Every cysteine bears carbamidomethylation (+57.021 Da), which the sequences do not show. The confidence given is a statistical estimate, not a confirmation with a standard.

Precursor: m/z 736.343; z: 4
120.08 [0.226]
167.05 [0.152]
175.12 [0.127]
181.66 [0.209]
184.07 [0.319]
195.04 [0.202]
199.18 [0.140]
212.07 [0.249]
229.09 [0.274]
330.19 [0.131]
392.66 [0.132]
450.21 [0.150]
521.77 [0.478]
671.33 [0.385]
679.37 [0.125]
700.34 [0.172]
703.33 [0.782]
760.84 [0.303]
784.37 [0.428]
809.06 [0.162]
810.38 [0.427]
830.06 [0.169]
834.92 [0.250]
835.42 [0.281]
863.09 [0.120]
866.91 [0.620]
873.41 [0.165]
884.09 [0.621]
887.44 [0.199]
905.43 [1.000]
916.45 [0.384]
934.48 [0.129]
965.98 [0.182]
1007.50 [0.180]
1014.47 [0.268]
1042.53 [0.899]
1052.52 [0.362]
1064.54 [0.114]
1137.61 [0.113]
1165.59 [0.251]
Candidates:
#1 NNPECHLM(ox)VVLVDERPEEVTDM(ox)QR (0.90)
Mods: oxidation on M8 and oxidation on M22
Calculated mass: 2941.3368 Da
Bond coverage: 10 of 23
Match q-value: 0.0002
Protein match: Transcription termination factor Rho (rho, P9WHF3)
Residues: 373-396
Taxon: Mycobacterium tuberculosis
Observed mass: 2941.343 Da
Identified fragments:
y1	175.12
b2-NH3	212.07
b2	229.09
y3	450.21
y11-CH4SO(2+)	671.33
y11(2+)	703.33
y12(2+)	760.84
y13(2+)	810.38
y20(3+)	830.06
y14-CH4SO(2+)	834.92
y14-CH4SO(2+) 13C	835.42
y14(2+)	866.91
y22(3+)	905.43
y15(2+)	916.45
y16(2+)	965.98

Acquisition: Species of origin: Mycobacterium tuberculosis H37Rv. Enzyme used for proteolysis: trypsin. Mass spectrometer used: Orbitrap Eclipse.